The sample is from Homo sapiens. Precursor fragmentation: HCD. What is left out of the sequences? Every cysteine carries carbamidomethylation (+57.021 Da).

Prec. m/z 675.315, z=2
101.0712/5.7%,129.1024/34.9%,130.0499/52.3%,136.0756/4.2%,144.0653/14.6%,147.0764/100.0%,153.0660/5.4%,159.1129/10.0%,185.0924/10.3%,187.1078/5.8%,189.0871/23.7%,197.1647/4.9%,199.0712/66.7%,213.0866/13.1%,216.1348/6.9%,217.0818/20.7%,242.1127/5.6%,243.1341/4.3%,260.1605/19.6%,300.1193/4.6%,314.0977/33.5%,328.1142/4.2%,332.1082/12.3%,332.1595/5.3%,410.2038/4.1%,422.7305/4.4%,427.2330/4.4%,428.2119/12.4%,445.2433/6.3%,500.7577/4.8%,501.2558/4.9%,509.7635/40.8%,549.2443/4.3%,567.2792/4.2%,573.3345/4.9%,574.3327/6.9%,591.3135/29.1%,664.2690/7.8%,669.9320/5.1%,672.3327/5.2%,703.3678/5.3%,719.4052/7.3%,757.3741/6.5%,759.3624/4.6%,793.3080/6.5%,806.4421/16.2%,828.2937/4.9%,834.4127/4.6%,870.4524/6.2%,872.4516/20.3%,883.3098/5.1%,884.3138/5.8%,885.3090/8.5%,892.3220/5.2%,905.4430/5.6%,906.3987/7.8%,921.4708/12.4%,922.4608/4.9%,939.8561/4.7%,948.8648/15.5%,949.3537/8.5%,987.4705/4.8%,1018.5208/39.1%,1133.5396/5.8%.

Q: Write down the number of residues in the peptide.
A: The peptide has 12 residues.

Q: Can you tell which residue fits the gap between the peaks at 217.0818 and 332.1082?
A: Spacing 115.0264 -> aspartate (D), residue mass 115.0269.

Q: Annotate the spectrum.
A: 101.0712 -> immonium Q; 130.0499 -> y1-NH3; 147.0764 -> y1; 185.0924 -> internal DP-CO; 189.0871 -> a2; 199.0712 -> b2-H2O; 213.0866 -> internal DP; 216.1348 -> internal SK; 217.0818 -> b2; 243.1341 -> y2-NH3; 260.1605 -> y2; 300.1193 -> internal PDS; 314.0977 -> b3-H2O; 328.1142 -> internal DPD; 332.1082 -> b3; 332.1595 -> internal PFS; 428.2119 -> internal PDSK; 445.2433 -> internal PFSL; 500.7577 -> y9-H2O++; 501.2558 -> y9-NH3++; 509.7635 -> y9++; 567.2792 -> y10++; 591.3135 -> y5; 672.3327 -> internal PDSKPF; 719.4052 -> y6; 806.4421 -> y7; 921.4708 -> y8; 1018.5208 -> y9; 1133.5396 -> y10

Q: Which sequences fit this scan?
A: DTDPDSKPFSLQ
Conf.: 99%

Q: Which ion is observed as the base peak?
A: The ion observed at m/z 147.0764 is y1. It represents the last residue (Q), charge 1+.

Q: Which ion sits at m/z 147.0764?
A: The ion y1 accounts for m/z 147.0764: the last residue (Q), charge 1+.